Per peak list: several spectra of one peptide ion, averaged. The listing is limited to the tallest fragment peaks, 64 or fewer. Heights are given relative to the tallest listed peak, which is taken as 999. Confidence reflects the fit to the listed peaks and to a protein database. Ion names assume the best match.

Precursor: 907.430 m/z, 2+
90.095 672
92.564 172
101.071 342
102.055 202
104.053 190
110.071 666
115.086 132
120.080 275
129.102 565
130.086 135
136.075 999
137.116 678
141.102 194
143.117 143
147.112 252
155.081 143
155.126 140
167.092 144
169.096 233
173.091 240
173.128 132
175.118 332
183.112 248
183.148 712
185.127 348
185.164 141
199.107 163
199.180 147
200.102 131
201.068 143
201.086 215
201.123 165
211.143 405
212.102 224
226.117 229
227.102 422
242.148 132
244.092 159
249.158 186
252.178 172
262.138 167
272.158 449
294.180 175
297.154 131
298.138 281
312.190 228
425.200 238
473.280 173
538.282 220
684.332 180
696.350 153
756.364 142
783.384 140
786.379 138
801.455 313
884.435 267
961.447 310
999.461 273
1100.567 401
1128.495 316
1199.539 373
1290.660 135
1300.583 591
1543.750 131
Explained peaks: y1 +K 147.11, y2 +D 262.14, y3 +Y 425.20, y4 +L 538.28, y6 +GT 696.35, y7 +S 783.38, y8 +T 884.44, y9 +D 999.46, y10 +E 1128.50, y11 +A 1199.54, y12 +T 1300.58, b2 +LS 201.12, y1-H2O 129.10, y1-NH3 130.09, b2-H2O 183.11, a2 173.13, GTL internal 272.16, PIT-H2O internal 294.18, PIT internal 312.19, imm. E 102.06, imm. Y 136.08
Peptide: LSCPITAEDTSGTLYDK
Chance of being right: 99%
Modifications: none
Elemental formula: C77H124N18O30S
Monoisotopic mass: 1812.8451 Da
Matched intensity: 36%
Bond coverage: 12 of 16
Protein's organism: Escherichia coli

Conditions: Biological source: Escherichia coli. Precursor fragmentation: HCD.